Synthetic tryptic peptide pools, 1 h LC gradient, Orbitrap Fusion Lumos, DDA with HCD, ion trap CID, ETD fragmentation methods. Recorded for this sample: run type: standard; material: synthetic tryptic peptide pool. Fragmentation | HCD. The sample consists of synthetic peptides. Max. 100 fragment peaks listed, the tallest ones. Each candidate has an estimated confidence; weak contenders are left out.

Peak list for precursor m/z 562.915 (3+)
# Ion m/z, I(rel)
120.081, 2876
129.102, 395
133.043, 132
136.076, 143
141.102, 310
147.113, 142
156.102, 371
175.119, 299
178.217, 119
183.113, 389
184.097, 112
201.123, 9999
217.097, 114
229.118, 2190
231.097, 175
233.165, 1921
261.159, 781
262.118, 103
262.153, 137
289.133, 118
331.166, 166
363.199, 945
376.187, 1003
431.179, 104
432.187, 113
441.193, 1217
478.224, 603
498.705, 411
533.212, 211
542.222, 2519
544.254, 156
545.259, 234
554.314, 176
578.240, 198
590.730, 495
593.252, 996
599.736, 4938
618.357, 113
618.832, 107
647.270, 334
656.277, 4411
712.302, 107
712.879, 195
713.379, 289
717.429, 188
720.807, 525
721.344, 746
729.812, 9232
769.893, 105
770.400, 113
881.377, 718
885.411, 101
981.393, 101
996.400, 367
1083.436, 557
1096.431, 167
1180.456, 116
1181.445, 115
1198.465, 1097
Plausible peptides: {"DIFLDSDC(cam)KDDTSR": 0.99}
Mods: carbamidomethylation on C8 | Chemical formula: C68H107N19O29S | Theoretical neutral mass: 1685.7203 Da | Share of listed intensity explained: 91% | Backbone bonds with an ion: 12 of 13 | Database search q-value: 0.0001 | Precursor neutral mass: 1685.723 Da
Marked peaks:
201.123,a2
729.812,y12^2
599.736,y10^2
656.277,y11^2
120.081,Imm-F
542.222,y9^2
229.118,b2
233.165,internal IF-CO
441.193,y7^2
1198.465,y10
376.187,b3
593.252,y5
363.199,y3
261.159,internal IF
721.344,y6
881.377,y7
478.224,y4
1083.436,y9
720.807,y12-H2O^2
590.730,y10-H2O^2
498.705,y8^2
996.400,y8
647.270,y11-H2O^2
175.119,y1
533.212,y9-H2O^2
262.153,y2
133.043,Imm-C(cam)
289.133,internal C(cam)K
1180.456,y10-H2O
1181.445,y10-NH3
432.187,y7-H2O^2
431.179,internal LDSD